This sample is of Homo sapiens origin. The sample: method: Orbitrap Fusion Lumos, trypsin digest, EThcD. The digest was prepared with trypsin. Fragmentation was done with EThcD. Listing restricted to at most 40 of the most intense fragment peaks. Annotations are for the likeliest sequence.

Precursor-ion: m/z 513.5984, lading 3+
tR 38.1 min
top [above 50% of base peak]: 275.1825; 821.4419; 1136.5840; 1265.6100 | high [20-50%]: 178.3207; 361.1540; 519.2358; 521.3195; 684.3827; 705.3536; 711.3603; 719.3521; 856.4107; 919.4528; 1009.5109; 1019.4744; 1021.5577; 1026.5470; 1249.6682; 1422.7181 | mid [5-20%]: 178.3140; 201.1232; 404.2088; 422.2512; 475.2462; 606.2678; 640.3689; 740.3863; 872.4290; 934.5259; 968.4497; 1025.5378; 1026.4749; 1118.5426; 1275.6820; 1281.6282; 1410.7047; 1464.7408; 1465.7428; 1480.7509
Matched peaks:
mz,ion
872.4290,y(7)
1281.6282,y(10)
404.2088,z(3)
519.2358,z(4)
606.2678,z(5)
719.3521,z(6)
856.4107,z(7)
1019.4744,z(8)
1118.5426,z(9)
1265.6100,z(10)
711.3603,z(11)²⁺
275.1825,c(2)
422.2512,c(3)
521.3195,c(4)
684.3827,c(5)
821.4419,c(6)
934.5259,c(7)
1021.5577,c(8)
1136.5840,c(9)
1249.6682,c(10)
705.3536,c(11)²⁺
1422.7181,z(11)+H
201.1232,int(LS)
Putative peptide: TRFVYHLSDLC[+57.0215]K [0.99]
PTMs: carbamidomethylation on C11 | Elemental formula: C69H107N19O19S | Mass error: +1.5 ppm | Intensity explained: 73% | Protein match: Immunoglobulin J chain (JCHAIN, P01591) | Species: Homo sapiens | Measured neutral mass: 1537.773 Da